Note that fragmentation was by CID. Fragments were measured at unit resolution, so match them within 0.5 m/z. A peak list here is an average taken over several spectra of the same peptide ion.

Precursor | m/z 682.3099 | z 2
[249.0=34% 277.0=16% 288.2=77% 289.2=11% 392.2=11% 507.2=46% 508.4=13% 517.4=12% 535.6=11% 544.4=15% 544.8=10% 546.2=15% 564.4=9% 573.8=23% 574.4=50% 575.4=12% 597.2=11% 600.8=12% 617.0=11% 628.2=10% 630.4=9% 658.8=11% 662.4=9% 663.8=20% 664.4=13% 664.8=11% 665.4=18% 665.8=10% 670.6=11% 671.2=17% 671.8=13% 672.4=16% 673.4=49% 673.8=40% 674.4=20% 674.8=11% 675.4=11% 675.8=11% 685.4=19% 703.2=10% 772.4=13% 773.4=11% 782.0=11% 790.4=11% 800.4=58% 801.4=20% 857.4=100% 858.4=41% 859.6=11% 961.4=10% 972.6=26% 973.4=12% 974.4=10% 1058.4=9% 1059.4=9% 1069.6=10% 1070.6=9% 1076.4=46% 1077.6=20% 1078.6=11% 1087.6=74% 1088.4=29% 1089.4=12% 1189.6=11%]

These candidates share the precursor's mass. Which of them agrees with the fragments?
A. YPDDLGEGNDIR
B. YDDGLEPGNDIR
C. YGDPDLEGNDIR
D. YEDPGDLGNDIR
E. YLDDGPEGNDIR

E

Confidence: 0.99
Fragment matches: 288.2 (y2) | 517.4 (y4) | 574.4 (y5) | 703.2 (y6) | 800.4 (y7) | 857.4 (y8) | 972.6 (y9) | 1087.6 (y10) | 544.4 (y10++) | 600.8 (y11++) | 277.0 (b2) | 392.2 (b3) | 507.2 (b4) | 564.4 (b5) | 790.4 (b7) | 961.4 (b9) | 1076.4 (b10) | 1189.6 (b11) | 546.2 (b5-H2O) | 772.4 (b7-H2O) | 1058.4 (b10-H2O) | 249.0 (a2) | 673.4 (prec-H2O++) | 508.4 (b4 M+1) | 575.4 (y5 M+1) | 801.4 (y7 M+1) | 858.4 (y8 M+1) | 973.4 (y9 M+1) | 1077.6 (b10 M+1) | 1088.4 (y10 M+1)